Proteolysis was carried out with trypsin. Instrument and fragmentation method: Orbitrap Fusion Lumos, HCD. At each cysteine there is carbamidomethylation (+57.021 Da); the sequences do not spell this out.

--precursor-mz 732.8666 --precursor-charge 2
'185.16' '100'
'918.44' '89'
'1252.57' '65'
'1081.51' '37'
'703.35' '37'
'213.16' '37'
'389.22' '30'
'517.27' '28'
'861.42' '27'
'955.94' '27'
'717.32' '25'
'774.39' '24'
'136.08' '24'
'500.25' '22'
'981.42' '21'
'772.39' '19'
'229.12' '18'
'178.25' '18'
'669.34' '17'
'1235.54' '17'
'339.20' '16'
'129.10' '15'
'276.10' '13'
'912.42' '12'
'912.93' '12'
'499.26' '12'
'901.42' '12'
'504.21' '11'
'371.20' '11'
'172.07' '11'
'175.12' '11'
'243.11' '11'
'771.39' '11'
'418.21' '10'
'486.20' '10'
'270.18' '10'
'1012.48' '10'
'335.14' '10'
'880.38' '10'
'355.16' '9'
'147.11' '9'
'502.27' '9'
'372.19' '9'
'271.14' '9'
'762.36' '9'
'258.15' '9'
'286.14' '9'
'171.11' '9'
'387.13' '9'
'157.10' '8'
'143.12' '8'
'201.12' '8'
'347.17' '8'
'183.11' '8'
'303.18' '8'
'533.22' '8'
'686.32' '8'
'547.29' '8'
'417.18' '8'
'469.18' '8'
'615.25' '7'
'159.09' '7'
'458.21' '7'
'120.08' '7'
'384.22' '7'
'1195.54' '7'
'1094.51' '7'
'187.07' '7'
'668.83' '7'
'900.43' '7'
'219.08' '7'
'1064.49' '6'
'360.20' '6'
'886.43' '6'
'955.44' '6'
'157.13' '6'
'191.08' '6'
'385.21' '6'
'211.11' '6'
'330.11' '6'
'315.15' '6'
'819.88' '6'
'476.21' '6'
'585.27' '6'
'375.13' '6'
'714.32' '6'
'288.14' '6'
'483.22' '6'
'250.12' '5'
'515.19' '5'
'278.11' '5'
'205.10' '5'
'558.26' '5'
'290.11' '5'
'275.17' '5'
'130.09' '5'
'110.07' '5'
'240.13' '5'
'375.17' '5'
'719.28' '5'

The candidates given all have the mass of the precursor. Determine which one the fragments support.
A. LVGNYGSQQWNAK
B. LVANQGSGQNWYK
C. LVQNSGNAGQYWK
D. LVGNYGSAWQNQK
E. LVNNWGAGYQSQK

D; LVGNYGSAWQNQK.

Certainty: high
Interpreted peaks: 129.10 = y1-H2O | 130.09 = y1-NH3 | 136.08 = immonium Y | 147.11 = y1 | 157.10 = internal VG | 159.09 = immonium W | 172.07 = internal GN | 185.16 = a2 | 213.16 = b2 | 243.11 = internal QN | 250.12 = internal NY-CO | 258.15 = y2-NH3 | 270.18 = b3 | 271.14 = internal VGN | 275.17 = y2 | 278.11 = internal NY | 315.15 = internal WQ | 335.14 = internal GNY | 372.19 = y3-NH3 | 384.22 = b4 | 389.22 = y3 | 499.26 = y4-H2O | 500.25 = y4-NH3 | 517.27 = y4 | 547.29 = b5 | 686.32 = y5-NH3 | 703.35 = y5 | 774.39 = y6 | 861.42 = y7 | 900.43 = y8-H2O | 901.42 = y8-NH3 | 918.44 = y8 | 1064.49 = y9-NH3 | 1081.51 = y9 | 1195.54 = y10 | 1235.54 = y11-NH3 | 1252.57 = y11